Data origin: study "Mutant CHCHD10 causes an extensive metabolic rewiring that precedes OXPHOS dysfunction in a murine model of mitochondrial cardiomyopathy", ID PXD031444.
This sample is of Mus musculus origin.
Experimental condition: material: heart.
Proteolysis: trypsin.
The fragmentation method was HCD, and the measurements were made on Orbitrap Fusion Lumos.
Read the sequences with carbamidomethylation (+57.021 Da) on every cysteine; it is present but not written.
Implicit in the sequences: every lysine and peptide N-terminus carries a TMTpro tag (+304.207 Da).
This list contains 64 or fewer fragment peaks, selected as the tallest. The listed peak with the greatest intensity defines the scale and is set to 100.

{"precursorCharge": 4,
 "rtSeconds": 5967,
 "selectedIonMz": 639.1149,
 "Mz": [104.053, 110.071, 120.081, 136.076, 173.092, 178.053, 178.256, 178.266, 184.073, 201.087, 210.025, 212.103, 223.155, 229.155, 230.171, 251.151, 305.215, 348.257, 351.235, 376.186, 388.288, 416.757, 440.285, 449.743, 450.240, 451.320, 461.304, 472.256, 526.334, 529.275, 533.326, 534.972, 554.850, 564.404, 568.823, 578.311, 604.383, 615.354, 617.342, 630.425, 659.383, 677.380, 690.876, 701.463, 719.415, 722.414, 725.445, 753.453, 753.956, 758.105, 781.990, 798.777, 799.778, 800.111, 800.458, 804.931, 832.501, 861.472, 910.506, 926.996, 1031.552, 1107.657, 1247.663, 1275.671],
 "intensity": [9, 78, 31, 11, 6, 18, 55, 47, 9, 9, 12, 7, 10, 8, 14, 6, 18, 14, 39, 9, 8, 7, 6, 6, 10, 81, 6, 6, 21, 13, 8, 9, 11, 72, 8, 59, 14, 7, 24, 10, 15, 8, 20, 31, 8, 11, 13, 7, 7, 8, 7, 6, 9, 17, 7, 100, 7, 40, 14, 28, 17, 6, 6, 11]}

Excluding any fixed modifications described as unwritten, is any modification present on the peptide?
None to report.

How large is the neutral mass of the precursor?
M = (m/z − 1.00728) × 4 = 2552.430 Da.

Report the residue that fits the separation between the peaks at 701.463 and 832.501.
The gap equals 131.038 and corresponds to methionine (M), which has a residue mass of 131.040.

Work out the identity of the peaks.
m/z 104.053: M immonium
m/z 110.071: H immonium
m/z 120.081: F immonium
m/z 223.155: internal-HL-CO
m/z 251.151: internal-HL
m/z 305.215: whole tag
m/z 348.257: a1
m/z 351.235: y3++
m/z 376.186: internal-FLD
m/z 416.757: y4++
m/z 451.320: y1
m/z 564.404: y2
m/z 578.311: b3
m/z 617.342: b9++
m/z 659.383: y14+++
m/z 690.876: b10++
m/z 701.463: y3
m/z 804.931: b12++
m/z 832.501: y4
m/z 861.472: b13++
m/z 926.996: b14++

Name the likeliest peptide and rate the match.
ASDLRDTGIFLDLMHLK
Estimated probability: 0.99

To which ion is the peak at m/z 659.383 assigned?
The peak at m/z 659.383 is the ion y14+++, which here means the last 14 residues (LRDTGIFLDLMHLK), charge 3+.

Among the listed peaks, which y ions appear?
y1, y2, y3, y4 and y14.

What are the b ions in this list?
b3, b9, b10, b12, b13 and b14.

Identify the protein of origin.
X-ray repair cross-complementing protein 6 (Xrcc6, P23475), residues 188 to 204.